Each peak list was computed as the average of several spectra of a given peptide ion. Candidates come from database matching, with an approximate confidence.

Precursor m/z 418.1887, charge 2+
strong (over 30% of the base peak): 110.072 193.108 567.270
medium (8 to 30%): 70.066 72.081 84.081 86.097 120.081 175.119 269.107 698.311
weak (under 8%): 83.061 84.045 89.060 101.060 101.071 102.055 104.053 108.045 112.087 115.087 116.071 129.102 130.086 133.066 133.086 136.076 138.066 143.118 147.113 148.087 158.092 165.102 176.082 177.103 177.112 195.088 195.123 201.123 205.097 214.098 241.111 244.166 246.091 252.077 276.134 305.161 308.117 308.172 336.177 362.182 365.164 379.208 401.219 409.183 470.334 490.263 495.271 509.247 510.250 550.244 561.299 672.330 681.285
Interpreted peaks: 110.072 imm. H, 567.270 y5+, 698.311 y6+, 120.081 imm. F, 175.119 y1+, 269.107 b2+, 158.092 y1-NH3+, 241.111 a2+, 362.182 y3-NH3+, 104.053 imm. M, 112.087 imm. R-NH3, 550.244 y5-NH3+, 305.161 y2-NH3+, 308.117 b3-H2O+, 510.250 y4+, 409.183 parent-H2O++, 177.103 GF-CO internal, 379.208 y3+, 681.285 y6-NH3+, 246.091 GMG internal, 205.097 GF internal
Peptide call: HMGMGFR
Confidence: confident, 99%
Not ruled out: none close
Mods: none
Monoisotopic mass: 834.3629 Da
Explained intensity: 58%
Bonds covered: 5 of 6
Protein: Glucans biosynthesis protein D (mdoD, P40120)
Position in protein: 107-113
Order not fixed by the main ion series: G5-F6

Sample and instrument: Source organism: Escherichia coli. Fragment ions were generated by HCD.